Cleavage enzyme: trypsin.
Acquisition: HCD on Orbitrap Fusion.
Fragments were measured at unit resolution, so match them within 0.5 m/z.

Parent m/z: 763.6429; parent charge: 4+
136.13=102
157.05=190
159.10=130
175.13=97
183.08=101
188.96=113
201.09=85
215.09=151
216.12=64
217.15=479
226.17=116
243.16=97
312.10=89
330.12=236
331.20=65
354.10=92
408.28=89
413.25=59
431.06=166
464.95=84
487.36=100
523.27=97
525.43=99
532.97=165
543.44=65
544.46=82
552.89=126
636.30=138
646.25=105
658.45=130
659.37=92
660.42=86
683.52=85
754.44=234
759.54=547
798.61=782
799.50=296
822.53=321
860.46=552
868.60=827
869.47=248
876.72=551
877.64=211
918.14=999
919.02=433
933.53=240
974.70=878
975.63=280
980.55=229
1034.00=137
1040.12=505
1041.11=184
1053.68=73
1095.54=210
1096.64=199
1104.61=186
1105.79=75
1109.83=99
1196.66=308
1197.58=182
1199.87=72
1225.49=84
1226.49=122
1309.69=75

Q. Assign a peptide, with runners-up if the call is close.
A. RVGYLAASQCFHEGTDVIMLTTNQIRK - high

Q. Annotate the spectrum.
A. Imm-Y = 136.13, b3^2+ = 157.05, y7^2+ = 431.06, y8^2+ = 487.36, b10^2+ = 525.43, y4 = 544.46, y9^2+ = 552.89, y5 = 658.45, y6 = 759.54, y7 = 860.46, b16^2+ = 868.60, b17^2+ = 918.14, b18^2+ = 974.70, b19^2+ = 1040.12, y18^2+ = 1053.68, y9 = 1104.61, y9 M+1 = 1105.79, b11 or y21^2+ = 1196.66, y10-H2O = 1199.87, b24-H2O^2+ = 1309.69

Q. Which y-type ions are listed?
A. y4, y5, y6, y7, y8, y9 and y18.

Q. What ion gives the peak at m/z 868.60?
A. mz=868.60; ion=b16^2+; description=the first 16 residues (RVGYLAASQCFHEGTD), charge 2+

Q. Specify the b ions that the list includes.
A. b3, b10, b16, b17, b18 and b19.

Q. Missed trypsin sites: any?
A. 2 left uncut: after R1 and R26.